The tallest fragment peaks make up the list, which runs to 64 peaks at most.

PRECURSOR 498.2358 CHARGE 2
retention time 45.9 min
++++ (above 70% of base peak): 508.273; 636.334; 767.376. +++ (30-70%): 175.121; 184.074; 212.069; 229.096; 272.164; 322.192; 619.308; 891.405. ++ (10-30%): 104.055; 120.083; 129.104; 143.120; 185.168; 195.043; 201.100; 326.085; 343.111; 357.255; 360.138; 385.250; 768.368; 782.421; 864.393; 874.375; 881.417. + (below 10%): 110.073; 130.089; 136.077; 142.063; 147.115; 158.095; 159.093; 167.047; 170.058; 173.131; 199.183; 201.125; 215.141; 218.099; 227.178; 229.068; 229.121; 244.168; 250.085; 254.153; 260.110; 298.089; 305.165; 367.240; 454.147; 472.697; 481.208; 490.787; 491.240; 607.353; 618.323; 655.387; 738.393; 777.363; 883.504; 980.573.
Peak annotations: 104.055 imm. M; 120.083 imm. F; 158.095 y(1)-NH3; 159.093 imm. W; 175.121 y(1); 201.100 a(2); 212.069 b(2)-NH3; 229.096 b(2); 260.110 int MQ; 305.165 y(2)-NH3; 322.192 y(2); 343.111 b(3)-NH3; 360.138 b(3); 508.273 y(3); 618.323 y(4)-H2O; 619.308 y(4)-NH3; 636.334 y(4); 767.376 y(5); 864.393 y(6)-NH3; 881.417 y(6)
Rank 1: NNMQWFR
ID confidence: 99%
Other candidates: none in contention
Modifications: none
Theoretical neutral mass: 994.4443 Da
Error: +12.8 ppm
Matched intensity: 57%
Bond coverage: 6 of 6
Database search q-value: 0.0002
Species: Carnobacterium maltaromaticum
Measured neutral mass: 994.457 Da
Order not shown by the fragments: none

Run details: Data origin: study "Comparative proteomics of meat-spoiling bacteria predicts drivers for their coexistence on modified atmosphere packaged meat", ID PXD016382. The sample: material: bacterial cells; medium: meat simulation medium; time: exponential growth phase. Proteins were digested with trypsin. The instrument was Q Exactive HF-X, and the fragmentation method was HCD.